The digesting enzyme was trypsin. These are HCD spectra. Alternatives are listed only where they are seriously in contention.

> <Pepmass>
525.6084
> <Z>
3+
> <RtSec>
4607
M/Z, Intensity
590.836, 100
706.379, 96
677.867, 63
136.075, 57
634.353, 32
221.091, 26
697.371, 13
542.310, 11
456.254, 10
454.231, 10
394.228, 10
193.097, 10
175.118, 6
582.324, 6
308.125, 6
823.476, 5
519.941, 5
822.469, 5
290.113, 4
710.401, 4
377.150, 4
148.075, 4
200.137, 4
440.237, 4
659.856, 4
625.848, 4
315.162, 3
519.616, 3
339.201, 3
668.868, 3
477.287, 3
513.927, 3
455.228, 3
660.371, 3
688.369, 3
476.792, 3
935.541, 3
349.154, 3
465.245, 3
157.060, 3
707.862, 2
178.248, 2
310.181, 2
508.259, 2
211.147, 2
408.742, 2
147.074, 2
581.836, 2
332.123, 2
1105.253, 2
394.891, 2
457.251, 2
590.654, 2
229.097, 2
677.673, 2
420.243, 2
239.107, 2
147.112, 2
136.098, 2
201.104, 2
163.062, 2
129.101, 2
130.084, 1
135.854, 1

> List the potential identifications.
{"YGSSPMINLRPPSR": 0.99}

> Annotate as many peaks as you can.
m/z 136.08: imm(Y)
m/z 175.12: y1
m/z 193.10: a2
m/z 221.09: b2
m/z 290.11: b3-H2O
m/z 308.13: b3
m/z 377.15: b4-H2O
m/z 420.24: y7++
m/z 456.25: y4
m/z 476.79: y8++
m/z 519.94: p-NH3+++
m/z 542.31: y9++
m/z 581.84: y10-H2O++
m/z 582.32: y10-NH3++
m/z 590.84: y10++
m/z 625.85: y11-NH3++
m/z 634.35: y11++
m/z 668.87: y12-H2O++
m/z 677.87: y12++
m/z 697.37: y13-H2O++
m/z 706.38: y13++
m/z 822.47: y7-NH3
m/z 935.54: y8-NH3

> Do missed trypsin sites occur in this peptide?
None.

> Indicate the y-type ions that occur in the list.
y1, y4, y7, y8, y9, y10, y11, y12 and y13.

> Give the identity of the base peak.
The peak at m/z 590.836 belongs to y10++, i.e. the last 10 residues (PMINLRPPSR), charge 2+.